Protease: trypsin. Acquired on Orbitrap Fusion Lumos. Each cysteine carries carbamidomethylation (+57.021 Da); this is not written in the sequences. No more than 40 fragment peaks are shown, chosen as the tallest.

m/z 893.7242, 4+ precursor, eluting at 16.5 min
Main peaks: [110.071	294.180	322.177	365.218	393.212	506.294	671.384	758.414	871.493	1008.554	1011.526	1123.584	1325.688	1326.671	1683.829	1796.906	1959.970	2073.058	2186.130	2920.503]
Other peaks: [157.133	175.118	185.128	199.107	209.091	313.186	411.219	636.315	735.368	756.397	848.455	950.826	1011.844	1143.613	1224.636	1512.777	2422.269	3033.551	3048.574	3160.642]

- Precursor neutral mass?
  It is 3570.868 Da, since (m/z − 1.00728) × 4 gives that value.

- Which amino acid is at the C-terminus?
  R = arginine.

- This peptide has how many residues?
  34 residues long.

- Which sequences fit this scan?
  1. EPIALQAIENAHVLLYLGDSVTTDHISPAGSIAR: confident, 99%

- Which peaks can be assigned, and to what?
  175.118 = y1, 671.384 = y7, 758.414 = y8, 871.493 = y9, 1008.554 = y10, 1123.584 = y11, 1224.636 = y12, 1325.688 = y13, 756.397 = y15^2+, 1683.829 = y17, 1796.906 = y18, 1959.970 = y19, 2073.058 = y20, 2186.130 = y21, 2422.269 = y23, 2920.503 = y28, 3048.574 = y29, 411.219 = b4, 209.091 = b2-H2O, 322.177 = b3-H2O, 393.212 = b4-H2O, 506.294 = b5-H2O, 199.107 = a2, 157.133 = internal-IA-CO, 185.128 = internal-IA, 313.186 = internal-ALQ, 110.071 = imm. H

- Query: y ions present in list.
  y1, y7, y8, y9, y10, y11, y12, y13, y15, y17, y18, y19, y20, y21, y23, y28 and y29.